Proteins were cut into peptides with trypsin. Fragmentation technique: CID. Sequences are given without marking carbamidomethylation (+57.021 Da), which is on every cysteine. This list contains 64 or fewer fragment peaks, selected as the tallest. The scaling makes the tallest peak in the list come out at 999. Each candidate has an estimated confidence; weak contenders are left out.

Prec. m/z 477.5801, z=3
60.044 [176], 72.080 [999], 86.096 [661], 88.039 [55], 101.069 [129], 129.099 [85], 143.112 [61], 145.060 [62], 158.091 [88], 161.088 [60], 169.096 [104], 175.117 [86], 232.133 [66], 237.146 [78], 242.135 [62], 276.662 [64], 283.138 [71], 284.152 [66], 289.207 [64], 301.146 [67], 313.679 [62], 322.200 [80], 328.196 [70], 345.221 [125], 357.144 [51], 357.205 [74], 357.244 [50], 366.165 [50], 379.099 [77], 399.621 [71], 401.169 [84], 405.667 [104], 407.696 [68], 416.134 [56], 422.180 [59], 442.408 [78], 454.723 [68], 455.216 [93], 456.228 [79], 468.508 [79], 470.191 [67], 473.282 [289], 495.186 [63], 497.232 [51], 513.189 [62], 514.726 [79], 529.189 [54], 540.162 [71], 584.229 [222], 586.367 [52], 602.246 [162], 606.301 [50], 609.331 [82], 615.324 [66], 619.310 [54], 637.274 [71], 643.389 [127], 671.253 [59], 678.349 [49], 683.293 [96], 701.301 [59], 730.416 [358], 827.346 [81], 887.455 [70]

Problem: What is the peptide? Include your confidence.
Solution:
* GGSVDDAVSGLQGLR - 99%

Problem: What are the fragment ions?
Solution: imm S = 60.044, imm V = 72.080, imm L/I = 86.096, imm D = 88.039, imm Q = 101.069, internal GS = 145.060, y1-NH3 = 158.091, y1 = 175.117, y4²⁺ = 237.146, b4-H2O = 283.138, b4 = 301.146, y6-NH3²⁺ = 313.679, y6²⁺ = 322.200, y3-NH3 = 328.196, y3 = 345.221, y7-NH3²⁺ = 357.205, y4 = 473.282, b6-H2O = 513.189, b7-H2O = 584.229, y5 = 586.367, b7 = 602.246, y12²⁺ = 615.324, y6 = 643.389, y14-H2O²⁺ = 678.349, b8-H2O = 683.293, b8 = 701.301, y7 = 730.416, b10-H2O = 827.346

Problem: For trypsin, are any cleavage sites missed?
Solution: Missed cleavages: none.

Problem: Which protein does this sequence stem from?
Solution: Permease (HFX_2117, I3R6E8), residues 237 to 251.

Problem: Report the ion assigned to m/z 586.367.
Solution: m/z 586.367 is identified as y5, representing the last 5 residues (LQGLR), charge 1+.

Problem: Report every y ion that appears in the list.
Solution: y1, y3, y4, y5, y6, y7 and y12.